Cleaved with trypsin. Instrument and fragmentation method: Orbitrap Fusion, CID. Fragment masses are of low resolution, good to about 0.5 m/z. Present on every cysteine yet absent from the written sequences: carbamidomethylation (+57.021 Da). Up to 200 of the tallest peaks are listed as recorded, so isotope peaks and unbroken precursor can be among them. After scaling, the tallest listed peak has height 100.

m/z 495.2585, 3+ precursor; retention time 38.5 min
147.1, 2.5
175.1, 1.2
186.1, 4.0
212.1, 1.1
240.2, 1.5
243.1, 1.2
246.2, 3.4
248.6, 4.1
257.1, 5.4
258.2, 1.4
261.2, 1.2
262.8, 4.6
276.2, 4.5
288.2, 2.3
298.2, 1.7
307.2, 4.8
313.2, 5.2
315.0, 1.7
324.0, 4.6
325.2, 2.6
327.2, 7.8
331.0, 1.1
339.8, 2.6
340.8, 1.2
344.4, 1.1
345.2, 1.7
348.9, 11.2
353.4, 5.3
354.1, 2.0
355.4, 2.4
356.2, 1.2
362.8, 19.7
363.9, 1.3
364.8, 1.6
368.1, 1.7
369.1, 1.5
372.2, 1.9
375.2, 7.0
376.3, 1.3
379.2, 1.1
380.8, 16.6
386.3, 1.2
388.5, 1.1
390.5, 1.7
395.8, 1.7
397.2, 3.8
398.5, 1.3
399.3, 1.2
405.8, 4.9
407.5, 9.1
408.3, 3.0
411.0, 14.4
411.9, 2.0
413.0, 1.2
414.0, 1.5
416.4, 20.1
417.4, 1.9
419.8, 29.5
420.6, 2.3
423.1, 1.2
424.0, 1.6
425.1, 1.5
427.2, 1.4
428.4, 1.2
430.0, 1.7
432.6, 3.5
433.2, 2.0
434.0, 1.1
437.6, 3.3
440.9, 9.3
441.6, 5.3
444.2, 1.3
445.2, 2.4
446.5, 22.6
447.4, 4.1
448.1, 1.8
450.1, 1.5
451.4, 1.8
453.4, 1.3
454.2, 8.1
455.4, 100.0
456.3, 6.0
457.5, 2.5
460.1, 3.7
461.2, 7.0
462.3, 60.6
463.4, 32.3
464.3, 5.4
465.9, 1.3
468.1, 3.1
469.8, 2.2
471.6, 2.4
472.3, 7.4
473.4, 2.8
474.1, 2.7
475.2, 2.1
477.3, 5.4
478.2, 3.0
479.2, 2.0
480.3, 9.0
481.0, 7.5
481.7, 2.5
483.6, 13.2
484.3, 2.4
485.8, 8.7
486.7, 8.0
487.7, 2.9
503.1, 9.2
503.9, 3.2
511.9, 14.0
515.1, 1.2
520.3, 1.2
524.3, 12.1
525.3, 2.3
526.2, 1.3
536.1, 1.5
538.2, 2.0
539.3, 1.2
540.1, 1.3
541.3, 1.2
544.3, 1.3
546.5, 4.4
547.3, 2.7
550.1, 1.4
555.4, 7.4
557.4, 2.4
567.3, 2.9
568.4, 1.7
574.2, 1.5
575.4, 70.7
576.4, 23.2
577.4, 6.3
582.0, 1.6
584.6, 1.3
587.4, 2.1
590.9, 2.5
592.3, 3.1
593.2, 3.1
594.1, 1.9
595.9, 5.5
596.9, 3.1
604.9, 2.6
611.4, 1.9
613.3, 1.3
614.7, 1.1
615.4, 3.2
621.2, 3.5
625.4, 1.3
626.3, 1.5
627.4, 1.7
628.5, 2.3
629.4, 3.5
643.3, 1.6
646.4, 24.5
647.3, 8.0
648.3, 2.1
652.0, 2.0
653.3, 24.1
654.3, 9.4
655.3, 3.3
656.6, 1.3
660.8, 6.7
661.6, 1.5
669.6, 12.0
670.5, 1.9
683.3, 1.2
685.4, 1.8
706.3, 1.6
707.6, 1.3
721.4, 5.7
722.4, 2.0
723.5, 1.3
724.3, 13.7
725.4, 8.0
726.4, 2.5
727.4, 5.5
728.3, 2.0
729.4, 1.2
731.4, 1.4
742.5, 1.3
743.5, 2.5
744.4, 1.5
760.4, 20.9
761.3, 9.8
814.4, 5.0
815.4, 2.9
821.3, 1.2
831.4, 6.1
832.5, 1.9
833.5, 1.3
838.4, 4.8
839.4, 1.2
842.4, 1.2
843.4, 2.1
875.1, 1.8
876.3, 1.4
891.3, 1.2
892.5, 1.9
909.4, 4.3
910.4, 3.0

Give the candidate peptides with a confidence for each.
SHDALEANALSVEK
Estimated probability: 99%

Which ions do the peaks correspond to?
* 455.4 = b9++
* 575.4 = y5
* 462.3 = y4
* 419.8 = b8++
* 646.4 = y6
* 653.3 = b6
* 576.4 = y5 isotope
* 760.4 = y7
* 416.4 = y8++
* 362.8 = b7++
* 380.8 = y7++
* 511.9 = b10++
* 724.3 = b7
* 524.3 = b5
* 669.6 = b13++
* 761.3 = y7 isotope
* 654.3 = b6 isotope
* 725.4 = b7 isotope
* 647.3 = y6 isotope
* 375.2 = y3
* 831.4 = y8
* 838.4 = b8
* 276.2 = y2
* 909.4 = b9
* 910.4 = b9 isotope
* 147.1 = y1
* 525.3 = b5 isotope
* 832.5 = y8 isotope
* 376.3 = y3 isotope
* 839.4 = b8 isotope

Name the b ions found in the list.
b5, b6, b7, b8, b9, b10 and b13.

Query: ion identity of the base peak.
The ion b9++ accounts for m/z 455.4: the first 9 residues (SHDALEANA), charge 2+.

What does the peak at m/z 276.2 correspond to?
For m/z 276.2, the assignment is y2: the last 2 residues (EK), charge 1+.

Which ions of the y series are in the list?
y1, y2, y3, y4, y5, y6, y7 and y8.